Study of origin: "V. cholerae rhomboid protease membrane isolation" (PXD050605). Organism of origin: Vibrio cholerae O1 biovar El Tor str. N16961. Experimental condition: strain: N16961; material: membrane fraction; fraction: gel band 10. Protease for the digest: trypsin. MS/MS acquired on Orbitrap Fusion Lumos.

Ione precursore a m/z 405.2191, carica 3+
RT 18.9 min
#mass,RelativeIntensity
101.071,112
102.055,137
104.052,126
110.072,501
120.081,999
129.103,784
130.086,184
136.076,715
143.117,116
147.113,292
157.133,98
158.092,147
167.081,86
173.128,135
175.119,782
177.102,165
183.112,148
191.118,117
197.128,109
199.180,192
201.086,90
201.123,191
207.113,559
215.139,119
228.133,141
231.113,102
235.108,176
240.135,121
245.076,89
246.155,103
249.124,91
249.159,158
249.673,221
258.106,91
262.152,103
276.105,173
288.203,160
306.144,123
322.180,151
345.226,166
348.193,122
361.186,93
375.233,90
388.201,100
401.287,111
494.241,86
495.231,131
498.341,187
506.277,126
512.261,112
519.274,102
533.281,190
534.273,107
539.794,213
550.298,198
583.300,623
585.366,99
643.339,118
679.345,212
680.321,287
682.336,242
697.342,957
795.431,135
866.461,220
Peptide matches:
#1 ISFALYDEKK 99%
Monoisotopic mass: 1212.6390 Da; Explained intensity: 33%; Cleavages seen: 6 of 9; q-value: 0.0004; Protein match: HD-GYP domain-containing protein (VC_2340, Q9KPM7); Residues: 40-49; Protein's organism: Vibrio cholerae; Measured neutral mass: 1212.635 Da; Order taken from the database: I1-S2, D7-K9
Assignments: 147.113 [y1+ +K]; 519.274 [y4+ +DEK]; 682.336 [y5+ +Y]; 795.431 [y6+ +L]; 866.461 [y7+ +A]; 201.123 [b2+ +IS]; 348.193 [b3+ +F]; 534.273 [b9++]; 129.103 [y1-H2O+]; 130.086 [y1-NH3+]; 183.112 [b2-H2O+]; 173.128 [a2+]; 306.144 [int. SFA]; 102.055 [imm. E]; 120.081 [imm. F]; 136.076 [imm. Y]